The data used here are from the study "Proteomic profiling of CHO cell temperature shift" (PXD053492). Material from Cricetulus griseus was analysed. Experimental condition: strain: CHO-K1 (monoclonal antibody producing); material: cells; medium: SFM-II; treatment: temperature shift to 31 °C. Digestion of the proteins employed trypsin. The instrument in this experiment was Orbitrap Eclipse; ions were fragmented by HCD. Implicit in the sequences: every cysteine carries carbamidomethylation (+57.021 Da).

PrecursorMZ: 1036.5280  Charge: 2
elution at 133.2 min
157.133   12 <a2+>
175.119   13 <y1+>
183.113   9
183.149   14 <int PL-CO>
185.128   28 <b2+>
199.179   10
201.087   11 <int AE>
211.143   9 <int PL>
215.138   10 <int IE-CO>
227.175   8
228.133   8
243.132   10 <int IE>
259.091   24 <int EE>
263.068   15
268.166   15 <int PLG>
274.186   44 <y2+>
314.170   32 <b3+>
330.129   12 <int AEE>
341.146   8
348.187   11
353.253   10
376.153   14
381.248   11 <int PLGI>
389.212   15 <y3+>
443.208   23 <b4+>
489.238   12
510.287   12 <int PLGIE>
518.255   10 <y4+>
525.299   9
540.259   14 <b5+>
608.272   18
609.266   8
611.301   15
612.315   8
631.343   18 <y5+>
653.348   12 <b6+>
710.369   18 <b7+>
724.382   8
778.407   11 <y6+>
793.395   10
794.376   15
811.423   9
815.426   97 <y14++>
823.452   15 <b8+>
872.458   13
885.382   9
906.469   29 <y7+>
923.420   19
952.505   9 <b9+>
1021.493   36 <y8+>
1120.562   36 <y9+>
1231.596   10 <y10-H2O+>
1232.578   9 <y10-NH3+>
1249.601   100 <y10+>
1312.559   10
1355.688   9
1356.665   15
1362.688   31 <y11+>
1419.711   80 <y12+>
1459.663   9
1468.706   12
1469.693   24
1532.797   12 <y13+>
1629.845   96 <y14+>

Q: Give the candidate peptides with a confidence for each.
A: LAEEPLGIEVDQFLEDVR
Match confidence: 99%